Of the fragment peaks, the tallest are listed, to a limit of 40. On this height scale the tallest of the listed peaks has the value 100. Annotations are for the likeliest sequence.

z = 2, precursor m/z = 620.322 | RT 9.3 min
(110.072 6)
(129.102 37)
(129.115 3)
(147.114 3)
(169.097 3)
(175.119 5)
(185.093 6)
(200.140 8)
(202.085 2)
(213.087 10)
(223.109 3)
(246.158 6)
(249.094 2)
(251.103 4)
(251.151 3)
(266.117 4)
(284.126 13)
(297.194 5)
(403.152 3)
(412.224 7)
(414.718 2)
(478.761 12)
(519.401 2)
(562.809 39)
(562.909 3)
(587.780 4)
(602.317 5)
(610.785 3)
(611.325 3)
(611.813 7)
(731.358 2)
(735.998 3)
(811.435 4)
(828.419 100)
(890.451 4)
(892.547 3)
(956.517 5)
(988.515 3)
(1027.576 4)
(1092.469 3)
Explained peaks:
y1 175.119
y2 246.158
y5 602.317
y6 731.358
y7 828.419
y7^2+ 414.718
y8 956.517
y8^2+ 478.761
y10^2+ 562.809
b2 213.087
b3 284.126
b4 412.224
b3-H2O 266.117
a2 185.093
parent-H2O^2+ 611.325
parent-NH3^2+ 611.813
int. PA 169.097
int. AK 200.140
int. PAK 297.194
imm(R) 129.115
Likeliest peptide: DPAKPEQVEAR 99%
Mods: none
Matched intensity: 72%
Organism: Mus musculus
Neutral mass: 1238.629 Da
Stretches of unproven order: Q7-E9

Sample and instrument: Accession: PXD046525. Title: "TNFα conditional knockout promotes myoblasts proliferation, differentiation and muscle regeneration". Organism(s): Mus musculus. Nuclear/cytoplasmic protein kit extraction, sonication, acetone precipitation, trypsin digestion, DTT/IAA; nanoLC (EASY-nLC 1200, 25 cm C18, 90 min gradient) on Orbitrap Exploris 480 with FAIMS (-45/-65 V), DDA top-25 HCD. Conditions of this sample: material: primary myoblasts; genotype: floxed control (Tnf flox); time: 2 days differentiation; extract: cytoplasmic protein fraction. Peptides were generated by digestion with trypsin. Instrument: Orbitrap Exploris 480; fragmentation: HCD.